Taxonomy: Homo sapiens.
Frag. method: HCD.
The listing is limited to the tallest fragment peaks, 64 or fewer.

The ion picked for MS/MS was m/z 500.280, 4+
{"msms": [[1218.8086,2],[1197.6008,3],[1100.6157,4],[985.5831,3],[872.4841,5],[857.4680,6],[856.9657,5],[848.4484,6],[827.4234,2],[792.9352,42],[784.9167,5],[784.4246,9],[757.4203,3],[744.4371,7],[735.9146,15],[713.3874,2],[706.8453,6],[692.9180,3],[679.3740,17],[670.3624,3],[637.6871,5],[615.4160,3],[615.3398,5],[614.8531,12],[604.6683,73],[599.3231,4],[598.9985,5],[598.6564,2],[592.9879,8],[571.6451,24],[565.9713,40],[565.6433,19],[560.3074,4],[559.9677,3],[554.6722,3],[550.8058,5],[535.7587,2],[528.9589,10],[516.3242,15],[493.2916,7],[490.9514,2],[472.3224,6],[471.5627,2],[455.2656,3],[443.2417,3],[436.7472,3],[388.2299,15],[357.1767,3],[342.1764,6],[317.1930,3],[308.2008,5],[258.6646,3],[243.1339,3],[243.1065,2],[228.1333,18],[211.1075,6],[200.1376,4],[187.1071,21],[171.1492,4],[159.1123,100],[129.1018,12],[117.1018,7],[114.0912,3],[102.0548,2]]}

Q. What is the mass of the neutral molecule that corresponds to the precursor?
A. By the relation M = (m/z − 1.00728) × 4, M is 1997.091 Da.

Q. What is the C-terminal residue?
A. The residue is arginine (R).

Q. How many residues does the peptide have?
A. Residues: 18.

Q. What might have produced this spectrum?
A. SVVQNLEKDLQEVKAAAR, firm, 99%

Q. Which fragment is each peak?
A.
immonium E 102.0548
a2 159.1123
b2 187.1071
KA internal 200.1376
VQ internal 228.1333
QN internal 243.1065
LE internal 243.1339
y5²⁺ 258.6646
y6²⁺ 308.2008
y3 317.1930
VQN internal 342.1764
NLE internal 357.1767
y4 388.2299
y8²⁺ 436.7472
y13³⁺ 490.9514
y9²⁺ 493.2916
y5 516.3242
y14³⁺ 528.9589
y10²⁺ 550.8058
y15³⁺ 571.6451
y16³⁺ 604.6683
y11²⁺ 614.8531
y17³⁺ 637.6871
y12-H2O²⁺ 670.3624
y12²⁺ 679.3740
y13²⁺ 735.9146
y7 744.4371
y14-NH3²⁺ 784.4246
y14²⁺ 792.9352
y15-NH3²⁺ 848.4484
y15²⁺ 856.9657
y15²⁺+i 857.4680
y8 872.4841
y9 985.5831
y10 1100.6157

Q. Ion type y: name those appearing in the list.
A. y3, y4, y5, y6, y7, y8, y9, y10, y11, y12, y13, y14, y15, y16 and y17.

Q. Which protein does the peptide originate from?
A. Talin-1 (TLN1, Q9Y490), residues 1055 to 1072.

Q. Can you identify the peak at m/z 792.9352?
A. The identity of the m/z 792.9352 peak is y14²⁺: the last 14 residues (NLEKDLQEVKAAAR), charge 2+.